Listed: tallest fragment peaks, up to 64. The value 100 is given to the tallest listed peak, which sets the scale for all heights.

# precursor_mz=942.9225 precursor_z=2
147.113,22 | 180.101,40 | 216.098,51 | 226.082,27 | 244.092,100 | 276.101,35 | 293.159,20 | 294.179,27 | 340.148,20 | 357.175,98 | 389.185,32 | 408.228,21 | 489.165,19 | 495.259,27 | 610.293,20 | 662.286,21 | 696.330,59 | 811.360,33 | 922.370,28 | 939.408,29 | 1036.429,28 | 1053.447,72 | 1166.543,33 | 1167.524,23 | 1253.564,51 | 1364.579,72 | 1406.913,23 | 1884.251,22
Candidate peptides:
1) NELM[Oxidation]QSLNQDSNSNFK [99%]
Molecular formula: C76H121N23O31S; Monoisotopic mass: 1883.8320 Da; Mass error: -0.8 ppm; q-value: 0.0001; Source protein: Thyroid receptor-interacting protein 11 (TRIP11, Q15643)
Ions assigned: 147.113: y1, 216.098: a2, 226.082: b2-H2O, 244.092: b2, 276.101: internal-M[Oxidation]Q, 294.179: y2, 340.148: b3-NH3, 357.175: b3, 389.185: internal-LM[Oxidation]Q, 408.228: y3, 495.259: y4, 696.330: y6, 811.360: y7, 939.408: y8, 1036.429: y9-NH3, 1053.447: y9, 1166.543: y10, 1253.564: y11

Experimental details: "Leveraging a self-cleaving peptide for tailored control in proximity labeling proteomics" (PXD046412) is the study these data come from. The sample analysed here came from Homo sapiens. The study tests a T2A self-cleaving peptide and a non-cleavable mutant as matched controls for TurboID proximity labeling, so that the protein of interest is present in both experimental and control setups. It is applied to find interactors of the glucocorticoid receptor and the SARS-CoV-2 nucleocapsid and NSP7 proteins in doxycycline-inducible human cells. The sample: material: cells; extract: streptavidin pull-down of biotinylated proteins. The protease used was trypsin. MS instrument: Q Exactive HF. Peaks come from MaxQuant's processed lists, in which most multiply charged fragments are given as 1+.